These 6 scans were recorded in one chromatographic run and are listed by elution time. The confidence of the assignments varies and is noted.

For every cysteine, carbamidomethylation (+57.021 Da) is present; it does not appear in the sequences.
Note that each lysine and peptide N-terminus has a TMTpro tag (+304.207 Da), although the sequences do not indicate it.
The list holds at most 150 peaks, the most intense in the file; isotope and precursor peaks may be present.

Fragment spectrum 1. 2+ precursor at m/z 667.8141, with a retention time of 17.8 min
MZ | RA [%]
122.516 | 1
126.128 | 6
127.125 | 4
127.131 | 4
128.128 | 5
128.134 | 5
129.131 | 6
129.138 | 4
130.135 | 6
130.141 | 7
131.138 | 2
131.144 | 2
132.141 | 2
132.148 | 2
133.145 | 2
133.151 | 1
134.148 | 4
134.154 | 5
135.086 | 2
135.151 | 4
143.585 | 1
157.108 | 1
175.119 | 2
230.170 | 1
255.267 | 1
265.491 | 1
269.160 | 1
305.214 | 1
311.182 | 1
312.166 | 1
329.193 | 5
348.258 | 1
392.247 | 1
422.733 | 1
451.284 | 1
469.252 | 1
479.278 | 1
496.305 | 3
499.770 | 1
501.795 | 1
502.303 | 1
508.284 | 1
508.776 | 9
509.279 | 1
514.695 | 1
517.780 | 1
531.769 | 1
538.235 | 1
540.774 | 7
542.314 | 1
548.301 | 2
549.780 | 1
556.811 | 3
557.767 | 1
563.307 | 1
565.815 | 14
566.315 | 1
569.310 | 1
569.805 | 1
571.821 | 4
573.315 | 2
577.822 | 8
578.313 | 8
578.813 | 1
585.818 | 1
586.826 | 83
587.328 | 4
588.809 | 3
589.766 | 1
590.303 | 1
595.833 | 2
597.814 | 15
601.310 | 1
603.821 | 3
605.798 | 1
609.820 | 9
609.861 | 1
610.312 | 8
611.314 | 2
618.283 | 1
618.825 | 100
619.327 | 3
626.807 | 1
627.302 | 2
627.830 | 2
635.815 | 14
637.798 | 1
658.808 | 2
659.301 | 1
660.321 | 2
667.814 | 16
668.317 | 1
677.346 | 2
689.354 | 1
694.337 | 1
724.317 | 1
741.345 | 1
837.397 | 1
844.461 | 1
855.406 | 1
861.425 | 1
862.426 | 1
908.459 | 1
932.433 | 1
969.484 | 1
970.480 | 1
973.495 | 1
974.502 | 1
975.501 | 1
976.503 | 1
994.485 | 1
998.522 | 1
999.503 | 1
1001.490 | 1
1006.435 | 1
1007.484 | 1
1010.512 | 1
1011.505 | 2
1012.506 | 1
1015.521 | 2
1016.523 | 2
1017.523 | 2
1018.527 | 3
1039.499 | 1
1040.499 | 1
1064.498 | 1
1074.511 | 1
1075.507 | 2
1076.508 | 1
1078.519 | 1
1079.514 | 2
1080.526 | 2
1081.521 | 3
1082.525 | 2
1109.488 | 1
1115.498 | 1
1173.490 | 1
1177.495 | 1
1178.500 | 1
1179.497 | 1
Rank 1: SSS[+79.9663]M[+15.9949]GRPGR - highly likely, 90% or S[+79.9663]SSM[+15.9949]GRPGR - less likely, 5%
The site of the modification is ambiguous.
Monoisotopic mass: 1333.6134 Da
Organism: Homo sapiens
Fragment assignments (best match):
* 175.119 = y1
* 329.193 = y3
* 542.314 = y5
* 689.354 = y6
* 392.247 = b1
* 479.278 = b2
* 1006.435 = b6
* 157.108 = y1-18
* 311.182 = y3-18
* 312.166 = y3-17
* 548.301 = b3-98
* 908.459 = b6-98
* 531.769 = b8-98(2+)
* 451.284 = a2
* 618.283 = a3
* 618.825 = p-98(2+)
* 635.815 = p-64(2+)
* 658.808 = p-18(2+)
* 659.301 = p-17(2+)
* 667.814 = p(2+)
* 305.214 = intact tag
* 126.128 = reporter
* 127.125 = reporter
* 127.131 = reporter
* 128.128 = reporter
* 128.134 = reporter
* 129.131 = reporter
* 129.138 = reporter
* 130.135 = reporter
* 130.141 = reporter
* 131.138 = reporter
* 131.144 = reporter
* 132.141 = reporter
* 132.148 = reporter
* 133.145 = reporter
* 133.151 = reporter
* 134.148 = reporter
* 134.154 = reporter
* 135.151 = reporter
* 619.327 = p-98(2+)+i
* 668.317 = p(2+)+i

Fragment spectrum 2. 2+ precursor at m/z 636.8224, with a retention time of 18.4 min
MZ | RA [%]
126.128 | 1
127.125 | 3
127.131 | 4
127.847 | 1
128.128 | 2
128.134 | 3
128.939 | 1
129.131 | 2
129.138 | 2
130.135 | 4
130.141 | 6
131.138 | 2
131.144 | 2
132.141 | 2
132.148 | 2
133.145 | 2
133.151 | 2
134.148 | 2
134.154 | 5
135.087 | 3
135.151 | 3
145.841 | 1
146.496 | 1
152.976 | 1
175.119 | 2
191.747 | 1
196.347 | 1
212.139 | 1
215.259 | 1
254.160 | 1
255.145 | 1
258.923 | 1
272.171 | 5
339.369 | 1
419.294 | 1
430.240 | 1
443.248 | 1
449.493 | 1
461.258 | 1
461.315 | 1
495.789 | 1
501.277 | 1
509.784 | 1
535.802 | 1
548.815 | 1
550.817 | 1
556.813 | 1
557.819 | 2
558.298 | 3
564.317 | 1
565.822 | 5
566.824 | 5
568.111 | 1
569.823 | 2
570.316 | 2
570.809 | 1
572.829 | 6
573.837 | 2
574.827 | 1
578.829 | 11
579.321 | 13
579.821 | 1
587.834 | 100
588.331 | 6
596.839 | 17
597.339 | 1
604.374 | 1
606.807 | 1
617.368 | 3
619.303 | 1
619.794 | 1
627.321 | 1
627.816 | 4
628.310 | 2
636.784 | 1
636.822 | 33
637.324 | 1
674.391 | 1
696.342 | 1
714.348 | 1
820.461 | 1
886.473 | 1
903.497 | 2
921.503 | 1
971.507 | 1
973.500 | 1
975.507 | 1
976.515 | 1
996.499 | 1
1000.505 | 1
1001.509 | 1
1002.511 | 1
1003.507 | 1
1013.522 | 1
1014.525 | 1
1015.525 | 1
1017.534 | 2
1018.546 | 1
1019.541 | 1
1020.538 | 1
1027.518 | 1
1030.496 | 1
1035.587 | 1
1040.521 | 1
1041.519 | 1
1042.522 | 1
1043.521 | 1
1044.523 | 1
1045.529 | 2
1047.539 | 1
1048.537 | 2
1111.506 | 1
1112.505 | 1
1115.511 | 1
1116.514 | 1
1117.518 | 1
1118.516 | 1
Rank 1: RS[+79.9663]SGAGTPR - more likely than not, 80% or RSS[+79.9663]GAGTPR - less likely, 20%
The site of the modification is ambiguous.
Organism: Homo sapiens
Fragment assignments (best match):
* 175.119 = y1
* 272.171 = y2
* 430.240 = y4
* 501.277 = y5
* 558.298 = y6
* 461.315 = b1
* 628.310 = b2
* 254.160 = y2-18
* 255.145 = y2-17
* 627.321 = y7-18
* 714.348 = y8-98
* 617.368 = b3-98
* 674.391 = b4-98
* 903.497 = b7-98
* 587.834 = p-98(2+)
* 627.816 = p-18(2+)
* 636.822 = p(2+)
* 126.128 = reporter
* 127.125 = reporter
* 127.131 = reporter
* 128.128 = reporter
* 128.134 = reporter
* 129.131 = reporter
* 129.138 = reporter
* 130.135 = reporter
* 130.141 = reporter
* 131.138 = reporter
* 131.144 = reporter
* 132.141 = reporter
* 132.148 = reporter
* 133.145 = reporter
* 133.151 = reporter
* 134.148 = reporter
* 134.154 = reporter
* 135.151 = reporter
* 588.331 = p-98(2+)+i
* 637.324 = p(2+)+i

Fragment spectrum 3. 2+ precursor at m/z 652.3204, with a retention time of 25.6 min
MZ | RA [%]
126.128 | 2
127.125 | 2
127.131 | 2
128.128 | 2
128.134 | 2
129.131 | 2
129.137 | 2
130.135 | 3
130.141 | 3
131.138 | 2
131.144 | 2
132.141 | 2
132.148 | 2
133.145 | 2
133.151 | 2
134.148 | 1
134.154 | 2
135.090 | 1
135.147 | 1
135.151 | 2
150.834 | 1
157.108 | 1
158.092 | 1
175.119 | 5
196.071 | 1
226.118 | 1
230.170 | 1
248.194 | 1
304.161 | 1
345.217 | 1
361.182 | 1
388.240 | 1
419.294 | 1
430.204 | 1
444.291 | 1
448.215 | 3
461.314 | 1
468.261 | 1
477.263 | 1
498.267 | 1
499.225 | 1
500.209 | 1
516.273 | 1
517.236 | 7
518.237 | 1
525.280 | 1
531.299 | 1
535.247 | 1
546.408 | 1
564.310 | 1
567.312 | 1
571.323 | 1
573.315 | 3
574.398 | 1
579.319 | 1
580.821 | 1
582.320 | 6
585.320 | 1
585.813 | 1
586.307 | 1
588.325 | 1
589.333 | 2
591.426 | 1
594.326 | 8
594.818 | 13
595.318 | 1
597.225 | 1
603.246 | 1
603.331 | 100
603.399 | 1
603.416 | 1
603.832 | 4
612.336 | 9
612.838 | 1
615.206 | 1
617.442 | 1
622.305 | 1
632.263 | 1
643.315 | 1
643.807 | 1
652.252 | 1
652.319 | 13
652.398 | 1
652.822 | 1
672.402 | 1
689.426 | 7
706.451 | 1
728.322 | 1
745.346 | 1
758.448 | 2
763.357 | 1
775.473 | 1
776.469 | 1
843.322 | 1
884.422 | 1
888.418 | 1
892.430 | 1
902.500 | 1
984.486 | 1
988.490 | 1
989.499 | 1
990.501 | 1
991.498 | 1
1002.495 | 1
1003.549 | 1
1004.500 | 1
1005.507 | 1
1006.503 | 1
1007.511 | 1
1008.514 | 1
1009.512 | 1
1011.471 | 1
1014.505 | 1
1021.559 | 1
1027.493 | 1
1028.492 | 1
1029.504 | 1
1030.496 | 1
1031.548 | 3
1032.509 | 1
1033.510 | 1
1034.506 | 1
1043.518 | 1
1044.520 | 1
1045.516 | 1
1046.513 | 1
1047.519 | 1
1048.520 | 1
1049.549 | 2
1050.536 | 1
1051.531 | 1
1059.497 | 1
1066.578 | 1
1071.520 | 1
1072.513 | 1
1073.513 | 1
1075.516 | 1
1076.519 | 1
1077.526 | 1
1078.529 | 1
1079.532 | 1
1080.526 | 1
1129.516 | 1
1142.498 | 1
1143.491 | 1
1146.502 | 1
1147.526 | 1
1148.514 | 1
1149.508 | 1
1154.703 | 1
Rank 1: RLDS[+79.9663]SGER - almost certain, 98%
Monoisotopic mass: 1302.6254 Da
Organism: Homo sapiens
Fragment assignments:
* 175.119 = y1
* 304.161 = y2
* 361.182 = y3
* 448.215 = y4
* 843.322 = y7
* 461.314 = b1
* 574.398 = b2
* 689.426 = b3
* 1129.516 = b7
* 157.108 = y1-18
* 158.092 = y1-17
* 430.204 = y4-18
* 517.236 = y5-98
* 632.263 = y6-98
* 745.346 = y7-98
* 672.402 = b3-17
* 758.448 = b4-98
* 902.500 = b6-98
* 1031.548 = b7-98
* 516.273 = b7-98(2+)
* 546.408 = a2
* 603.331 = p-98(2+)
* 643.315 = p-18(2+)
* 643.807 = p-17(2+)
* 652.319 = p(2+)
* 126.128 = reporter
* 127.125 = reporter
* 127.131 = reporter
* 128.128 = reporter
* 128.134 = reporter
* 129.131 = reporter
* 129.137 = reporter
* 130.135 = reporter
* 130.141 = reporter
* 131.138 = reporter
* 131.144 = reporter
* 132.141 = reporter
* 132.148 = reporter
* 133.145 = reporter
* 133.151 = reporter
* 134.148 = reporter
* 134.154 = reporter
* 135.147 = reporter
* 135.151 = reporter
* 518.237 = y5-98+i
* 603.832 = p-98(2+)+i
* 652.822 = p(2+)+i

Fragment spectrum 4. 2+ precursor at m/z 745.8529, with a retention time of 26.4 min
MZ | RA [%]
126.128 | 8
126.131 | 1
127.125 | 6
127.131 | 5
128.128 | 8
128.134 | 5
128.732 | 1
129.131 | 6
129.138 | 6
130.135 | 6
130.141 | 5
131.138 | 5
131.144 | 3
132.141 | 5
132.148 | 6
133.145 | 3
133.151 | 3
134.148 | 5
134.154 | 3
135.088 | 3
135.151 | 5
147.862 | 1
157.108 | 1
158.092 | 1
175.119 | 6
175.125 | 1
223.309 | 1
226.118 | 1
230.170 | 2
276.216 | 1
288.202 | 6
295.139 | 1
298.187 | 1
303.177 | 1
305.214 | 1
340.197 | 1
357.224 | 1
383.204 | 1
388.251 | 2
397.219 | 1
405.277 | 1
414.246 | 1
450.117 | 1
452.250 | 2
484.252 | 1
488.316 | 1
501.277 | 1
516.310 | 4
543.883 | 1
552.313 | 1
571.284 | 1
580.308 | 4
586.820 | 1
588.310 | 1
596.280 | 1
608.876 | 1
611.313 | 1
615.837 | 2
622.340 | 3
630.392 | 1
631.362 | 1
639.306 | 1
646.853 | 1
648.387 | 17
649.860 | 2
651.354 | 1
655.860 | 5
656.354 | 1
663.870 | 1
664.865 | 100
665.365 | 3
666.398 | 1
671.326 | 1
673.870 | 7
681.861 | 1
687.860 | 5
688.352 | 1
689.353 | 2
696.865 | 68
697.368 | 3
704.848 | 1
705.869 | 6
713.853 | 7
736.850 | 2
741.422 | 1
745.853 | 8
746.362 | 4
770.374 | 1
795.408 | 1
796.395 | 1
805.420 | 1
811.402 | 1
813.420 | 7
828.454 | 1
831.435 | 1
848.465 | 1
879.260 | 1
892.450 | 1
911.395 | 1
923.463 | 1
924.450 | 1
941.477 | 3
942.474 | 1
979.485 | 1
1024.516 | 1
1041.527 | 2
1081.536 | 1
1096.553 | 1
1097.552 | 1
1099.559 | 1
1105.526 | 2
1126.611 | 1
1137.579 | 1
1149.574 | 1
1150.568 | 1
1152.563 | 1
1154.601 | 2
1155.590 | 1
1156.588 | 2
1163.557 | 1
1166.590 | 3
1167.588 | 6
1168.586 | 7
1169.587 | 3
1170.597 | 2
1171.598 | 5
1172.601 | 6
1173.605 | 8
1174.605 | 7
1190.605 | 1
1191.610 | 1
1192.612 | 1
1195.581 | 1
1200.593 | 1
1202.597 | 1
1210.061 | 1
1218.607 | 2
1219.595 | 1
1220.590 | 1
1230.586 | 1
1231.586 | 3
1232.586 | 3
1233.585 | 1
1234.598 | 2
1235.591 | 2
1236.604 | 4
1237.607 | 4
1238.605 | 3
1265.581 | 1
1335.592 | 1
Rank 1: M[+15.9949]QPQSSGS[+79.9663]LR - about even, 50% or M[+15.9949]QPQSS[+79.9663]GSLR - less likely, 35% or M[+15.9949]QPQS[+79.9663]SGSLR - less likely, 10%
The site of the modification is ambiguous.
Organism: Homo sapiens
Fragment assignments (best match):
* 175.119 = y1
* 288.202 = y2
* 911.395 = y8
* 452.250 = b1
* 580.308 = b2
* 805.420 = b4
* 892.450 = b5
* 979.485 = b6
* 157.108 = y1-18
* 158.092 = y1-17
* 357.224 = y3-98
* 414.246 = y4-98
* 501.277 = y5-98
* 588.310 = y6-98
* 813.420 = y8-98
* 941.477 = y9-98
* 516.310 = b2-64
* 741.422 = b4-64
* 828.454 = b5-64
* 1105.526 = b8-98
* 1218.607 = b9-98
* 552.313 = a2
* 696.865 = p-98(2+)
* 713.853 = p-64(2+)
* 736.850 = p-18(2+)
* 745.853 = p(2+)
* 305.214 = intact tag
* 126.128 = reporter
* 126.131 = reporter
* 127.125 = reporter
* 127.131 = reporter
* 128.128 = reporter
* 128.134 = reporter
* 129.131 = reporter
* 129.138 = reporter
* 130.135 = reporter
* 130.141 = reporter
* 131.138 = reporter
* 131.144 = reporter
* 132.141 = reporter
* 132.148 = reporter
* 133.145 = reporter
* 133.151 = reporter
* 134.148 = reporter
* 134.154 = reporter
* 135.151 = reporter
* 697.368 = p-98(2+)+i
* 942.474 = y9-98+i

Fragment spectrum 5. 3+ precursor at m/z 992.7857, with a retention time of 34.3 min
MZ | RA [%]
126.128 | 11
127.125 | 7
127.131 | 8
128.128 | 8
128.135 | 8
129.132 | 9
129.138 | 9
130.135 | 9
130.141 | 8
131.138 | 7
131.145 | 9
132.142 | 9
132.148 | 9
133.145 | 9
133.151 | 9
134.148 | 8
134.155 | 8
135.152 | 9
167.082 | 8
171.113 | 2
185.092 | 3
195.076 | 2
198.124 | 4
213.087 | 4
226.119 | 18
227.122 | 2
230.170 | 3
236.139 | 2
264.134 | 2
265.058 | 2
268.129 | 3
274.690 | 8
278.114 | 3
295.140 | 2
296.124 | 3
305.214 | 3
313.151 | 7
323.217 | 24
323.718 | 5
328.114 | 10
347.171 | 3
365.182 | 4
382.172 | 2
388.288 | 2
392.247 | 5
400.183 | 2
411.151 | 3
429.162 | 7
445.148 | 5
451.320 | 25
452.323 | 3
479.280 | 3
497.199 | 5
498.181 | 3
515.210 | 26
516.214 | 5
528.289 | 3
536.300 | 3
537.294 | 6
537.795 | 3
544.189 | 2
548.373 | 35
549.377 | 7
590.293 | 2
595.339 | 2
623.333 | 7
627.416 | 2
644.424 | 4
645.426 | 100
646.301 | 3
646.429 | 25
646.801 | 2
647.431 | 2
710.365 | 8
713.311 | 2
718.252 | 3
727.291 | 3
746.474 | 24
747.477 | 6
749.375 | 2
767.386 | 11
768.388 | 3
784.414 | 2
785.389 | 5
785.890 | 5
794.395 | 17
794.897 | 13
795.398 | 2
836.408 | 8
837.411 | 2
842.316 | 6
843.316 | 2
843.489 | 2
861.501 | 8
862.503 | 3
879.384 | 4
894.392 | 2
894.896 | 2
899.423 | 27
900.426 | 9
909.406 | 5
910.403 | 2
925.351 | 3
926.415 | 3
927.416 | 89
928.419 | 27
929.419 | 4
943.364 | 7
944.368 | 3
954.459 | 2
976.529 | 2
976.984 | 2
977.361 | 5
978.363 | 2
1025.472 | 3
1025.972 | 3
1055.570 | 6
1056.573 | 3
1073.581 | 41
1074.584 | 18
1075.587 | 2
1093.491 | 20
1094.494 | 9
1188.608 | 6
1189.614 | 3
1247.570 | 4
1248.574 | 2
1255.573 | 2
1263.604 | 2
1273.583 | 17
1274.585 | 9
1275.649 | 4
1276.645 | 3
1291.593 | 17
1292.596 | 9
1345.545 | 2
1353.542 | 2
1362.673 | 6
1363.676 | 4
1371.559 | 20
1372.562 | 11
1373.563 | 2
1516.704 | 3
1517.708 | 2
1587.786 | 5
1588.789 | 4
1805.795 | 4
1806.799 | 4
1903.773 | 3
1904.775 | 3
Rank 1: SSGSSGCPS[+79.9663]PTPQSSDPDDTPPK - almost certain, 99%
Monoisotopic mass: 2975.3353 Da
Organism: Homo sapiens
Fragment assignments:
* 451.320 = y1
* 548.373 = y2
* 274.690 = y2(2+)
* 645.426 = y3
* 323.217 = y3(2+)
* 746.474 = y4
* 861.501 = y5
* 976.529 = y6
* 1073.581 = y7
* 537.294 = y7(2+)
* 1188.608 = y8
* 1275.649 = y9
* 1362.673 = y10
* 1587.786 = y12
* 794.395 = y12(2+)
* 1025.472 = y16(2+)
* 392.247 = b1
* 479.280 = b2
* 536.300 = b3
* 623.333 = b4
* 710.365 = b5
* 767.386 = b6
* 927.416 = b7
* 1903.773 = b16
* 627.416 = y3-18
* 843.489 = y5-18
* 1055.570 = y7-18
* 528.289 = y7-18(2+)
* 785.389 = y12-18(2+)
* 836.408 = y13-17(2+)
* 749.375 = b6-18
* 909.406 = b7-18
* 1093.491 = b9-98
* 1291.593 = b11-98
* 1371.559 = b11-18
* 1516.704 = b13-98
* 1805.795 = b16-98
* 595.339 = a4
* 899.423 = a7
* 185.092 = int. DP-28
* 198.124 = int. PQ-28
* 213.087 = int. DP
* 226.119 = int. PQ
* 265.058 = int. PS[+79.9663]
* 295.140 = int. PQS-18
* 313.151 = int. PQS
* 328.114 = int. DPD
* 400.183 = int. PQSS
* 429.162 = int. PDDT
* 515.210 = int. PQSSD
* 305.214 = intact tag
* 126.128 = reporter
* 127.125 = reporter
* 127.131 = reporter
* 128.128 = reporter
* 128.135 = reporter
* 129.132 = reporter
* 129.138 = reporter
* 130.135 = reporter
* 130.141 = reporter
* 131.138 = reporter
* 131.145 = reporter
* 132.142 = reporter
* 132.148 = reporter
* 133.145 = reporter
* 133.151 = reporter
* 134.148 = reporter
* 134.155 = reporter
* 135.152 = reporter
* 227.122 = int. PQ+i
* 323.718 = y3(2+)+i
* 452.323 = y1+i
* 516.214 = int. PQSSD+i
* 537.795 = y7(2+)+i
* 549.377 = y2+i
* 646.429 = y3+i
* 647.431 = y3+2i
* 747.477 = y4+i
* 768.388 = b6+i
* 785.890 = y12-18(2+)+i
* 794.897 = y12(2+)+i
* 795.398 = y12(2+)+2i
* 862.503 = y5+i
* 900.426 = a7+i
* 910.403 = b7-18+i
* 928.419 = b7+i
* 929.419 = b7+2i
* 1025.972 = y16(2+)+i
* 1056.573 = y7-18+i
* 1074.584 = y7+i
* 1075.587 = y7+2i
* 1094.494 = b9-98+i
* 1189.614 = y8+i
* 1276.645 = y9+i
* 1292.596 = b11-98+i
* 1363.676 = y10+i
* 1372.562 = b11-18+i
* 1373.563 = b11-18+2i
* 1517.708 = b13-98+i
* 1588.789 = y12+i
* 1806.799 = b16-98+i
* 1904.775 = b16+i

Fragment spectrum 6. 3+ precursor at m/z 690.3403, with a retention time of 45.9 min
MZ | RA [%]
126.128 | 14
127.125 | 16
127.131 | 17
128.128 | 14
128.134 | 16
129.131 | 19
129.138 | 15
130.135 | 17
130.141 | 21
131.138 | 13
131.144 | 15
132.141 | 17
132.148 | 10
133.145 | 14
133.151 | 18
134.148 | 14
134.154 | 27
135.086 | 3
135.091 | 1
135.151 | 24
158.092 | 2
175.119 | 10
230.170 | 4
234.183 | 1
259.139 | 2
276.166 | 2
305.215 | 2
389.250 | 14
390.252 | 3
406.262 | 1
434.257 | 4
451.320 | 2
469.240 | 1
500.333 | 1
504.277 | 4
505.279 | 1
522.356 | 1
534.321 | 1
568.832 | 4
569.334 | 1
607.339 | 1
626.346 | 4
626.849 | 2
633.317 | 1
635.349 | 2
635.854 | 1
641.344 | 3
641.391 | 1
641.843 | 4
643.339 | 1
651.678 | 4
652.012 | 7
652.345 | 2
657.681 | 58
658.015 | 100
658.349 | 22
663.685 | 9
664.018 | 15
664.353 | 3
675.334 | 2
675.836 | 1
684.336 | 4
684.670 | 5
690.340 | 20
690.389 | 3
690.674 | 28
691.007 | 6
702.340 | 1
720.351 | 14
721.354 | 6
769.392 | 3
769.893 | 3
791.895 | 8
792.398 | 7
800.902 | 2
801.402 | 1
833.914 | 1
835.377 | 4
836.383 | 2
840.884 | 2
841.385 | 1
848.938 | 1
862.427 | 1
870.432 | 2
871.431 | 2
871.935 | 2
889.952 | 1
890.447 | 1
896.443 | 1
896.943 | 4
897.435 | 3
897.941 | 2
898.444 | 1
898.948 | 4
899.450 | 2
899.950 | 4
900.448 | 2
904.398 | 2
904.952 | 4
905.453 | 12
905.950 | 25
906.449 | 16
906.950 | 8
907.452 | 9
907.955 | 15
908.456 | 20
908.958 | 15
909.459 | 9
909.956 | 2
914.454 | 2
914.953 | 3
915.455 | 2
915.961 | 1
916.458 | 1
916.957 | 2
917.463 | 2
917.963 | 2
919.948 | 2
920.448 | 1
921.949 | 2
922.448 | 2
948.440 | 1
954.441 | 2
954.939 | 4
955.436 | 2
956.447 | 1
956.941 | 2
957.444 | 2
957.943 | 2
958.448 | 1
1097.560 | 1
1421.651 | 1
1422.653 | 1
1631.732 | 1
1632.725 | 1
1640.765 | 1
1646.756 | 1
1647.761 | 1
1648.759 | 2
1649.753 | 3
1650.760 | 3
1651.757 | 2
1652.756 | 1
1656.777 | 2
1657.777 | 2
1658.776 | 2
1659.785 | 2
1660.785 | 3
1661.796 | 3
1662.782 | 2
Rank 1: EGGSKS[+79.9663]DSEDITR - highly likely, 95%
Monoisotopic mass: 2067.9971 Da
Organism: Homo sapiens
Fragment assignments:
* 175.119 = y1
* 276.166 = y2
* 389.250 = y3
* 504.277 = y4
* 633.317 = y5
* 720.351 = y6
* 835.377 = y7
* 434.257 = b1
* 534.321 = b5(2+)
* 675.334 = b7(2+)
* 840.884 = b10(2+)
* 158.092 = y1-17
* 259.139 = y2-17
* 702.340 = y6-18
* 904.398 = y8-98
* 769.392 = y12-98(2+)
* 568.832 = b6-98(2+)
* 626.346 = b7-98(2+)
* 791.895 = b10-98(2+)
* 406.262 = a1
* 657.681 = p-98(3+)
* 684.336 = p-18(3+)
* 690.340 = p(3+)
* 305.215 = intact tag
* 126.128 = reporter
* 127.125 = reporter
* 127.131 = reporter
* 128.128 = reporter
* 128.134 = reporter
* 129.131 = reporter
* 129.138 = reporter
* 130.135 = reporter
* 130.141 = reporter
* 131.138 = reporter
* 131.144 = reporter
* 132.141 = reporter
* 132.148 = reporter
* 133.145 = reporter
* 133.151 = reporter
* 134.148 = reporter
* 134.154 = reporter
* 135.151 = reporter
* 390.252 = y3+i
* 505.279 = y4+i
* 569.334 = b6-98(2+)+i
* 626.849 = b7-98(2+)+i
* 658.015 = p-98(3+)+i
* 658.349 = p-98(3+)+2i
* 675.836 = b7(2+)+i
* 684.670 = p-18(3+)+i
* 690.674 = p(3+)+i
* 691.007 = p(3+)+2i
* 721.354 = y6+i
* 769.893 = y12-98(2+)+i
* 792.398 = b10-98(2+)+i
* 836.383 = y7+i
* 841.385 = b10(2+)+i

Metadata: The sample was taken from Homo sapiens. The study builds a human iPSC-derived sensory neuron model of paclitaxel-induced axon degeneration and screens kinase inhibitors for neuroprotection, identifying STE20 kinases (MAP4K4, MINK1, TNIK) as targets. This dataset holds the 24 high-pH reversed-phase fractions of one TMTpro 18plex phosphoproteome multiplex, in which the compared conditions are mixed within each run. Sample details: run type: fraction series; extract: Fe-NTA phosphopeptide enrichment; fraction: 9. The proteins underwent trypsin digestion. Acquisition details: instrument Orbitrap Ascend, fragmentation HCD.